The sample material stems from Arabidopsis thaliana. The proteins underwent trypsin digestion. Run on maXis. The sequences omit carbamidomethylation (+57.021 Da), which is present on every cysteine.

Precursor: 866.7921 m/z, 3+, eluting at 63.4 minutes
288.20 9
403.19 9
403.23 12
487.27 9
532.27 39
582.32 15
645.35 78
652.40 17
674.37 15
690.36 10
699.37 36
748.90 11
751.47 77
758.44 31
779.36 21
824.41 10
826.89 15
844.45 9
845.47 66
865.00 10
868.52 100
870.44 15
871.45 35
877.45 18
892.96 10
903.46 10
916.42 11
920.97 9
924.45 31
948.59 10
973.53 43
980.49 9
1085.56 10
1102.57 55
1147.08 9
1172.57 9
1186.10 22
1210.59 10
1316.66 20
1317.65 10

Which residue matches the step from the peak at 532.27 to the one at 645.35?
Difference 113.08, in line with leucine or isoleucine (L/I) (residue mass 113.08).

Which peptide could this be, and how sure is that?
- VKPELALPVM(ox)STDVEQSILEDLR (prob. 0.99)

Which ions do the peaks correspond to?
| m/z | ion |
|---|---|
| 288.20 | y2 |
| 403.23 | y3 |
| 532.27 | y4 |
| 645.35 | y5 |
| 758.44 | y6 |
| 845.47 | y7 |
| 973.53 | y8 |
| 487.27 | y8²⁺ |
| 1102.57 | y9 |
| 1316.66 | y11 |
| 924.45 | y16²⁺ |
| 1186.10 | y21²⁺ |
| 751.47 | b7 |
| 699.37 | b13²⁺ |
| 748.90 | b14²⁺ |
| 877.45 | b16²⁺ |
| 920.97 | b17²⁺ |
| 582.32 | b11-H2O²⁺ |
| 690.36 | b13-H2O²⁺ |
| 1147.08 | b21-H2O²⁺ |

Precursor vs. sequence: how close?
The m/z calculates to 866.7947, so the error is -3.0 ppm.

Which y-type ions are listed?
y2, y3, y4, y5, y6, y7, y8, y9, y11, y16 and y21.

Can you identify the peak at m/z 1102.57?
m/z 1102.57 represents y9, namely the last 9 residues (EQSILEDLR), charge 1+.